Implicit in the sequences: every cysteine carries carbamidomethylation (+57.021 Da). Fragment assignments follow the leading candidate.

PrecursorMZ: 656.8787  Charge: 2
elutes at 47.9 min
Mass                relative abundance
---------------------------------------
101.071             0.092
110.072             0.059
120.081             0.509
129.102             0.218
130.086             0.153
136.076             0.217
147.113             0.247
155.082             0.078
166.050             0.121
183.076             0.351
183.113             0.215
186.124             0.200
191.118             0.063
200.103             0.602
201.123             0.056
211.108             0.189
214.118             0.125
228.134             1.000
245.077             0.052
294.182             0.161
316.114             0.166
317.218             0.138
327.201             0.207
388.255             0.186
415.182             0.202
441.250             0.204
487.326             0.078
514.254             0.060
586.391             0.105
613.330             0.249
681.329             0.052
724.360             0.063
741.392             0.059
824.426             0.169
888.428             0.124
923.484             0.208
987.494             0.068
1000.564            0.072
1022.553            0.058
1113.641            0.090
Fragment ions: 147.113 (y1), 317.218 (y3), 388.255 (y4), 487.326 (y5), 586.391 (y6), 1000.564 (y10), 1113.641 (y11), 200.103 (b2), 129.102 (y1-H2O), 130.086 (y1-NH3), 183.076 (b2-NH3), 316.114 (internal DEA), 415.182 (internal DEAV), 101.071 (immonium Q)
Match: AQIDEAVVVAGLK (confident, 99%)
PTMs: none
Calculated mass: 1311.7398 Da
Bonds covered: 7 of 12
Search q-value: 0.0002
From protein: Holliday junction branch migration complex subunit RuvB (ruvB, S6A4H2)
Residues: 238-250
Measured neutral mass: 1311.743 Da
Looks chimeric with: INVVM[Oxidation]QTAFFK (2+, m/z 657.35): 228.134 (b2), 294.182 (y2), 327.201 (b3), 441.250 (y3), 741.392 (y6), 888.428 (y7), 987.494 (y8)

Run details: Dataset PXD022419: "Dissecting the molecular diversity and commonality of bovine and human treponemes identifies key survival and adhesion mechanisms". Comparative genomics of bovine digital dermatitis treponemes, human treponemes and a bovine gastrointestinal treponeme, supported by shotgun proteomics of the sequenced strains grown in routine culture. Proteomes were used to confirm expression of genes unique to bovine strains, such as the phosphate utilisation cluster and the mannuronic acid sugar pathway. The sample: organism: Treponema pedis; material: cell pellet. Digestion enzyme: trypsin. MS instrument: Q Exactive.